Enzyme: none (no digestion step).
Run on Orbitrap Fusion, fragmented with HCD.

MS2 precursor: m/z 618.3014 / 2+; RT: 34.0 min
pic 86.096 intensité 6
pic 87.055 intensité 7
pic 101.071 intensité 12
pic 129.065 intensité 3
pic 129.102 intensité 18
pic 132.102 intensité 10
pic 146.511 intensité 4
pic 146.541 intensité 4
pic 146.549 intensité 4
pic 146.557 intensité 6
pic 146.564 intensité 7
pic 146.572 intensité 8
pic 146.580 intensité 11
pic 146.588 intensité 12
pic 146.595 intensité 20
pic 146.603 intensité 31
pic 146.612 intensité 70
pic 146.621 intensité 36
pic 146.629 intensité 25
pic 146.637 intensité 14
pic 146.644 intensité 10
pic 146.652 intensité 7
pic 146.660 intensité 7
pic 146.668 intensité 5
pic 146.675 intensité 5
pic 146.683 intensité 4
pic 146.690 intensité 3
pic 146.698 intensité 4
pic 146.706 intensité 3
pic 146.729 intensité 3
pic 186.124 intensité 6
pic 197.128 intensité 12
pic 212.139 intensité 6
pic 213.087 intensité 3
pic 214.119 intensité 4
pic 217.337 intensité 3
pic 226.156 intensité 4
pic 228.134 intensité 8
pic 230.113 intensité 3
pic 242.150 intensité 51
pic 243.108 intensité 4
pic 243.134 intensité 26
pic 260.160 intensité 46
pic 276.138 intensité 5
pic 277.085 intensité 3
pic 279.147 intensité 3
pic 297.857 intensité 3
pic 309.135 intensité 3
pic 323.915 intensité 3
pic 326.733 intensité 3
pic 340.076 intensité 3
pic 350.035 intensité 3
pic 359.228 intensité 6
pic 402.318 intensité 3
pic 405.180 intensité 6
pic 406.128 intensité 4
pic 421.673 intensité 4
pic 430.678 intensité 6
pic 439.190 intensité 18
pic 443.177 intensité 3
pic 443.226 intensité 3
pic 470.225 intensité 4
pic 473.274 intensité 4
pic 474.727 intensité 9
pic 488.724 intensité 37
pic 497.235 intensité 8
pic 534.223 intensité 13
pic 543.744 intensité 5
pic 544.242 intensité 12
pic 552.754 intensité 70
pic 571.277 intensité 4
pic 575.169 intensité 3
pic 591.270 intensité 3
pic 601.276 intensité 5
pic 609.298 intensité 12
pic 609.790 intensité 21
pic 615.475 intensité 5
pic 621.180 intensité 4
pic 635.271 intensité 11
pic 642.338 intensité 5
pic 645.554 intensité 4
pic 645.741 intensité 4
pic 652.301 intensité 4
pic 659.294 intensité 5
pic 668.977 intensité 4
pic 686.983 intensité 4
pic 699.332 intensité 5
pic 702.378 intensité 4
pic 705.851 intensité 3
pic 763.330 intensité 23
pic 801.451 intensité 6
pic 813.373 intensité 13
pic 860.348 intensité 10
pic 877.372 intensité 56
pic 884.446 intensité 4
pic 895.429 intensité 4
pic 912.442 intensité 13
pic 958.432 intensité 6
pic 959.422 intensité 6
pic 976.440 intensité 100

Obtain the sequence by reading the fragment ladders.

From precursor m/z 618.3014 and charge 2+, the neutral mass comes to 1234.588 Da.

Reading from the C-terminal end, the y series starts at water plus a proton (19.018):
y1 132.102: +113.084 = L/I
y2 260.160: +128.058 = Q
y3 359.228: +99.068 = V
y4 473.274: +114.046 = N
y6 702.378: +229.104 = a gap (could be Q + T, in either order)
What is left from the last y ion to MH+: 533.22 = unidentified residues

b ladder, starting at 1.007 for a proton, read from the N-terminus:
b2 276.138: +275.131 = a gap (could be F + Q, or K + M(+15.99), in either order)
b3 405.180: +129.042 = E
b4 534.223: +129.043 = E
b5 635.271: +101.048 = T
b6 763.330: +128.059 = Q
b7 877.372: +114.042 = N
b8 976.440: +99.068 = V
Remainder from the last b ion to MH+ minus water: 241.14 = a gap (could be L/I + Q, in either order)

From these steps alone: {275.131}EETQNVQL. Mass does not tell L from I, so L stands for either.

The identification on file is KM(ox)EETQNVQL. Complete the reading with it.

- KM(ox): calculated 275.130, observed 275.131
The whole peptide comes to 1234.586 Da, against 1234.588 measured.

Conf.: high
Explained peaks: 132.102 y1, 260.160 y2, 359.228 y3, 473.274 y4, 702.378 y6, 276.138 b2, 405.180 b3, 534.223 b4, 635.271 b5, 763.330 b6, 877.372 b7, 439.190 b7++, 976.440 b8, 488.724 b8++, 552.754 b9++, 242.150 y2-H2O, 243.134 y2-NH3, 212.139 b2-CH4SO, 470.225 b4-CH4SO, 571.277 b5-CH4SO, 309.135 b5-H2O++, 699.332 b6-CH4SO, 813.373 b7-CH4SO, 860.348 b7-NH3, 430.678 b7-NH3++, 912.442 b8-CH4SO, 958.432 b8-H2O, 959.422 b8-NH3, 543.744 b9-H2O++, 544.242 b9-NH3++, 609.298 p-H2O++, 609.790 p-NH3++, 186.124 internal-NV-CO, 214.119 internal-NV, 228.134 internal-VQ, 230.113 internal-TQ, 243.108 internal-QN, 277.085 internal-M(ox)E, 406.128 internal-M(ox)EE, 443.226 internal-TQNV, 86.096 immonium L/I, 87.055 immonium N, 101.071 immonium Q